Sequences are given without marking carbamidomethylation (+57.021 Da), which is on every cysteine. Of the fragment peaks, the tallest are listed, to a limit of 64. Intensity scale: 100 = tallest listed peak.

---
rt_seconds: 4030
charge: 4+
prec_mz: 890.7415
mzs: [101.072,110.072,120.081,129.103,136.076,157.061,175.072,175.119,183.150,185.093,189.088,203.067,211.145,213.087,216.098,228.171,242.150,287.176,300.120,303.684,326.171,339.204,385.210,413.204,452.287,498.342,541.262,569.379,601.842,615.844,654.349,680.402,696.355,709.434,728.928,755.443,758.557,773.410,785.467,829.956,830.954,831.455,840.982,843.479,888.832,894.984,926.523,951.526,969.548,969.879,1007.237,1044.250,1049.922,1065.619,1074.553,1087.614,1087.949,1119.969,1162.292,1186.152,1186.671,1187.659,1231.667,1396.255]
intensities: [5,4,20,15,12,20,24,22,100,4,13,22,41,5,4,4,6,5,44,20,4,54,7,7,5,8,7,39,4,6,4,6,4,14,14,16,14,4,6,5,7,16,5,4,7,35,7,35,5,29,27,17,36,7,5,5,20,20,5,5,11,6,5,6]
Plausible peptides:
1. SDPIQLEIHRGWLLLQVSSRVFTEGEPLALR, 0.99
Molecular formula: C161H259N45O46; Calculated monoisotopic mass: 3558.9311 Da; Share of listed intensity explained: 68%; Bond coverage: 16 of 30; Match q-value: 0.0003; Protein: High affinity immunoglobulin gamma Fc receptor I (FCGR1A, P12314); Protein positions: 93-123; Species: Homo sapiens; Precursor neutral mass: 3558.937 Da
Ion assignments:
- 183.150: PI-CO internal
- 339.204: PIQ internal
- 300.120: b3
- 211.145: PI internal
- 569.379: y5
- 1049.922: y27^3+
- 894.984: y16^2+
- 951.526: y17^2+
- 1007.237: y26^3+
- 175.072: a2
- 175.119: y1
- 203.067: b2
- 1119.969: y29^3+
- 120.081: immonium F
- 755.443: y7
- 830.954: y15^2+
- 413.204: b4
- 541.262: b5
- 926.523: y24^3+
- 888.832: y23^3+
- 385.210: a4
- 242.150: IQ internal
- 1231.667: y11
- 969.548: y25^3+
- 829.956: b14^2+
- 101.072: immonium Q
- 213.087: DP internal
- 1186.152: y21^2+
- 1087.614: y28^3+
- 452.287: PIQL internal
- 773.410: b13^2+
- 654.349: b6
- 110.072: immonium H
- 326.171: DPI internal
- 185.093: DP-CO internal

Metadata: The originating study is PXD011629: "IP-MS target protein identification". Sample conditions: material: SDS-PAGE gel band of immunoprecipitate; treatment: immunoprecipitation with monoclonal antibody; extract: antibody pull-down, in-gel digest. Proteolysis was carried out with trypsin. These are HCD spectra.